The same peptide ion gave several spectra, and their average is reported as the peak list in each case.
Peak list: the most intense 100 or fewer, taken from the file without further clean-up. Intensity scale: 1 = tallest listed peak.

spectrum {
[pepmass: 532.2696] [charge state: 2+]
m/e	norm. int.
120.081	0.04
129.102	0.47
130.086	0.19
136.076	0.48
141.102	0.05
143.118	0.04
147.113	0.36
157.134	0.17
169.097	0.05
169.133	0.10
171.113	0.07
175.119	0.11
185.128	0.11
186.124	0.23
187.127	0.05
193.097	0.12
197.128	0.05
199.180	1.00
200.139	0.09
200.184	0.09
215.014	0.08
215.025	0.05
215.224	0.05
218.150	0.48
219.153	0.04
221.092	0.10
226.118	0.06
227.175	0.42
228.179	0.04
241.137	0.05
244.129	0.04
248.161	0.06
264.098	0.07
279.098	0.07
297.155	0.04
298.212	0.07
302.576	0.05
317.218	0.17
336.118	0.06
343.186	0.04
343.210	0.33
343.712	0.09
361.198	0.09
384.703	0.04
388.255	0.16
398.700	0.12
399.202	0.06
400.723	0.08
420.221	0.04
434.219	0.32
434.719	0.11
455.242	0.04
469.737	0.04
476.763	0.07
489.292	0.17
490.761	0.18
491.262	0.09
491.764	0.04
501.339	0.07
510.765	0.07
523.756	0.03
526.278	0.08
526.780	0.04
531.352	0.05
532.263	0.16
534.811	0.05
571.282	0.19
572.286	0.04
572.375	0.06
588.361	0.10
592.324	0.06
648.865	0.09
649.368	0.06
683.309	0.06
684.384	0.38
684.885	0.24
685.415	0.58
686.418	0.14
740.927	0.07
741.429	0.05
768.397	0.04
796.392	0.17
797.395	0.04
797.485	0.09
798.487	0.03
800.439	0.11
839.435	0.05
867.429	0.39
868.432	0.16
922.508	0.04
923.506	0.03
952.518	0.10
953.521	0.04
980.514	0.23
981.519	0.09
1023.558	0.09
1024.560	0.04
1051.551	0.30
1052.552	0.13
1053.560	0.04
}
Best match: [Carbamyl]-GYDPVKWR
P(correct): 99%
Next best: none
Elemental formula: C49H70N14O13
Bond coverage: 6 of 7
Species: Escherichia coli
Order not fixed by the main ion series: G1-Y2
Marked peaks: 175.119 is y1, 361.198 is y2, 489.292 is y3, 588.361 is y4, 685.415 is y5, 343.210 is y5++, 800.439 is y6, 400.723 is y6++, 264.098 is b2, 343.186 is y2-H2O, 523.756 is prec-NH3++, 532.263 is prec++, 136.076 is imm Y, 343.712 is y5++ iso1, 686.418 is y5 iso1

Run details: The biological source of the sample is Escherichia coli. Frag. method: HCD.